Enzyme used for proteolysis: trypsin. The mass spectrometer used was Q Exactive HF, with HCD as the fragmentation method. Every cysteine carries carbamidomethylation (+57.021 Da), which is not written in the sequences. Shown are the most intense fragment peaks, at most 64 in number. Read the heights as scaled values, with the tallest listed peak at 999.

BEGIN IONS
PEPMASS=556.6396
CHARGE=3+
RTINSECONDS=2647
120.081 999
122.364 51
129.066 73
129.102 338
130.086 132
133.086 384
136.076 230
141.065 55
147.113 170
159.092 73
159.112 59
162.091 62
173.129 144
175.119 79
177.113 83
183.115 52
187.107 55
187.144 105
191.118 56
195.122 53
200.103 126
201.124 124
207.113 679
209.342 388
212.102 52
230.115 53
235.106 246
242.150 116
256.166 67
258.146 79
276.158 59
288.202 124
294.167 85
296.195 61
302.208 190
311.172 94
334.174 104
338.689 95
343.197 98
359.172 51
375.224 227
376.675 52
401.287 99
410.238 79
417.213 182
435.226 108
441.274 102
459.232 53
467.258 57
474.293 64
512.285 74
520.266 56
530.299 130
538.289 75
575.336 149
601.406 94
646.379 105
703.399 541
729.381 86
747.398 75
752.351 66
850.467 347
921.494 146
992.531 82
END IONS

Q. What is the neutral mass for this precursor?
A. That works out to 1666.897 Da: (m/z − 1.00728) × 3.

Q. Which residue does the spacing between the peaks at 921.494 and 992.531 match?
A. gap=71.037; residue=alanine (A); residue mass=71.037

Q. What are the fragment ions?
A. 147.113 [y_1]; 276.158 [y_2]; 375.224 [y_3]; 474.293 [y_4]; 575.336 [y_5]; 646.379 [y_6]; 703.399 [y_7]; 850.467 [y_8]; 921.494 [y_9]; 992.531 [y_10]; 235.106 [b_2]; 334.174 [b_3]; 435.226 [b_4]; 747.398 [b_7]; 129.102 [y_1-H2O]; 130.086 [y_1-NH3]; 258.146 [y_2-H2O]; 343.197 [y_7-H2O^2]; 417.213 [b_4-H2O]; 530.299 [b_5-H2O]; 729.381 [b_7-H2O]; 207.113 [a_2]; 129.066 [GA internal]; 173.129 [VT-CO internal]; 183.115 [VT-H2O internal]; 200.103 [QA internal]; 201.124 [VT internal]; 212.102 [GAT-H2O internal]; 230.115 [GAT internal]; 242.150 [IQ internal]; 120.081 [imm F]

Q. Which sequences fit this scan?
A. SFVTIQAAFGATVVEK
Estimated probability: 0.99

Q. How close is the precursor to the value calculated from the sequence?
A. m/z (calc) = 556.6383; error = +2.4 ppm.

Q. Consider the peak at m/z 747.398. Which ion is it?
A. The identity of the m/z 747.398 peak is b_7: the first 7 residues (SFVTIQA), charge 1+.